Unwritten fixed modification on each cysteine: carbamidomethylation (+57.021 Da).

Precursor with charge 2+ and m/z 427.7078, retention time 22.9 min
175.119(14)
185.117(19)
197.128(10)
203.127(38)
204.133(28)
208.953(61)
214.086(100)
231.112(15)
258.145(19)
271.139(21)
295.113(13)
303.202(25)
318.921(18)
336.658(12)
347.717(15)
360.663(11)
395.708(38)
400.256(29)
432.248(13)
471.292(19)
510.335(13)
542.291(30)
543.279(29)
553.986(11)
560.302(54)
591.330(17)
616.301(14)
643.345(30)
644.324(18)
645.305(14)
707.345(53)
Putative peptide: FM[Oxidation]QEGVK
How sure: firm, 99%
Modifications: oxidation on M2
Molecular formula: C37H59N9O12S
Share of listed intensity explained: 37%
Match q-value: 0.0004
From protein: citrate synthase (unknown stereospecificity) (gltA, O66541)
Residues: 110-116
Measured neutral mass: 853.401 Da
Order not shown by the fragments: G5-K7
Assignments:
175.119(14) (unassigned)
185.117(19) (unassigned)
197.128(10) (unassigned)
203.127(38) (unassigned)
204.133(28) (unassigned)
208.953(61) (unassigned)
214.086(100) (unassigned)
231.112(15) (b2-CH4SO)
258.145(19) (unassigned)
271.139(21) (unassigned)
295.113(13) (b2)
303.202(25) (y3)
318.921(18) (unassigned)
336.658(12) (unassigned)
347.717(15) (unassigned)
360.663(11) (unassigned)
395.708(38) (precursor-CH4SO 2+)
400.256(29) (unassigned)
432.248(13) (y4)
471.292(19) (unassigned)
510.335(13) (unassigned)
542.291(30) (y5-H2O)
543.279(29) (y5-NH3)
553.986(11) (unassigned)
560.302(54) (y5)
591.330(17) (unassigned)
616.301(14) (unassigned)
643.345(30) (y6-CH4SO)
644.324(18) (unassigned)
645.305(14) (unassigned)
707.345(53) (y6)

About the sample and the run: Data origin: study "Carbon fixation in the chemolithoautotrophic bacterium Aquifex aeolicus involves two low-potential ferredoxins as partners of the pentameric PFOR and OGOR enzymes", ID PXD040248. Source organism: Aquifex aeolicus. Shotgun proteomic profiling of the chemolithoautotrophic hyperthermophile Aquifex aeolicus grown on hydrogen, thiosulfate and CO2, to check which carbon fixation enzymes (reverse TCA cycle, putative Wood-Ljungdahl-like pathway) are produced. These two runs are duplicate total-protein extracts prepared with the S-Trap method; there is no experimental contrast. Recorded for this sample: strain: VF5; material: cells; medium: SME mineral medium with H2/CO2 and thiosulfate; time: late exponential phase; extract: soluble fraction. Digestion enzyme: trypsin. Instrument: Q Exactive (fragmentation by HCD).